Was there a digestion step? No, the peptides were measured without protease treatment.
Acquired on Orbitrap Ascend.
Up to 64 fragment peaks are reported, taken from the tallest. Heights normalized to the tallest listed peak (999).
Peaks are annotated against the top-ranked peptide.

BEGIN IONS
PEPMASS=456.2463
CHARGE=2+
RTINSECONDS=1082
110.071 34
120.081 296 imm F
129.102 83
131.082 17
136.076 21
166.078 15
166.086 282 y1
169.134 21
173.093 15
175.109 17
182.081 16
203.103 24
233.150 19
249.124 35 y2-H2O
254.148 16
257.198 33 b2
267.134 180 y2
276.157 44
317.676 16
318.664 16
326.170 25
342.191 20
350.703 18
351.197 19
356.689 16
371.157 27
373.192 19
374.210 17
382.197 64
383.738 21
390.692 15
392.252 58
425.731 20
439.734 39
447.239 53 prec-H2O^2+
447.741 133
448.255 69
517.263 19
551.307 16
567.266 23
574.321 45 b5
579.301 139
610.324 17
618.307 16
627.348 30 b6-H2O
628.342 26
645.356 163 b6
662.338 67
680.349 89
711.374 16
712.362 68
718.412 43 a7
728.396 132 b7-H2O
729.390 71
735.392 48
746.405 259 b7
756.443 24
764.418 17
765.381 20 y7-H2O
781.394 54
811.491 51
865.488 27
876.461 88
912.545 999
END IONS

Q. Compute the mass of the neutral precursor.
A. The calculation (m/z − 1.00728) × 2 returns 910.478 Da.

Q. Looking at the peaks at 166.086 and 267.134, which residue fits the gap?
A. The distance between the peaks is 101.048, which fits the residue mass of threonine (T), 101.048.

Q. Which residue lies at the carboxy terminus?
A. Phenylalanine (F).

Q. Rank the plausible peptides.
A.
1. KKTESATF	95%

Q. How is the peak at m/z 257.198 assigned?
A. Ion b2 is the peak at m/z 257.198: the first 2 residues (KK), charge 1+.

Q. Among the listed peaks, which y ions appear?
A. y1 and y2.

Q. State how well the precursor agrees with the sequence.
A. Theoretical m/z 456.2453; mass error +2.2 ppm.

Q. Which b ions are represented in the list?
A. b2, b5, b6 and b7.